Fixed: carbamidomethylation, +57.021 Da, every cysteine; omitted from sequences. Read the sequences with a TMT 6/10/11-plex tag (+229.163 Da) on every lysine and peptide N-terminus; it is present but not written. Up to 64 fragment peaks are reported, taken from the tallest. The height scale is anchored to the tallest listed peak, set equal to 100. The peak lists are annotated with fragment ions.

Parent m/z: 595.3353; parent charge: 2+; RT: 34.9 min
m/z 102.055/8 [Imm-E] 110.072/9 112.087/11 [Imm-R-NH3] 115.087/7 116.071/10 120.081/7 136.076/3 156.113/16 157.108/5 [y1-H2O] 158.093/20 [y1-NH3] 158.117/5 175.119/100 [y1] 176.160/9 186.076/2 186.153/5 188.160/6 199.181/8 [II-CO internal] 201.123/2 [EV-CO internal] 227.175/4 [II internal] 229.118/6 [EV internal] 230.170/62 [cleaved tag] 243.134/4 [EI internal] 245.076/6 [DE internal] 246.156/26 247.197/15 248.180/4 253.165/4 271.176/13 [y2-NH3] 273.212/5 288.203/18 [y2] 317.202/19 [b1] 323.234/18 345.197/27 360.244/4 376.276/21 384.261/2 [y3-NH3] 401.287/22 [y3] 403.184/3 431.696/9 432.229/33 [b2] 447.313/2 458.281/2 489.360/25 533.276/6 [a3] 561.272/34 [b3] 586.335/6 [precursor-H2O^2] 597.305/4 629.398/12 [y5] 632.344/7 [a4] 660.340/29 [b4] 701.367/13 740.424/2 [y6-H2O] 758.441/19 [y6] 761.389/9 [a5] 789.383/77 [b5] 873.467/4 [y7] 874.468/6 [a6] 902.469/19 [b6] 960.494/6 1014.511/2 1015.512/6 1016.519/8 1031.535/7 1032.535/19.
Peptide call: SDEVEIIR 0.99
PTMs: only the fixed ones | Specificity: one end was not made by the enzyme

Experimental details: The sample is from Mus musculus. Conditions of this sample: strain: C57BL/6 background; material: tibialis anterior muscle; health: mixed: healthy and Duchenne muscular dystrophy models; time: 80 weeks of age; multiplexed genotypes: wild type, mdx, mdx52 (3 mice each); fraction: IEF fraction 21. The proteins had been digested by trypsin. Tandem mass spectra were obtained on Q Exactive by means of HCD fragmentation.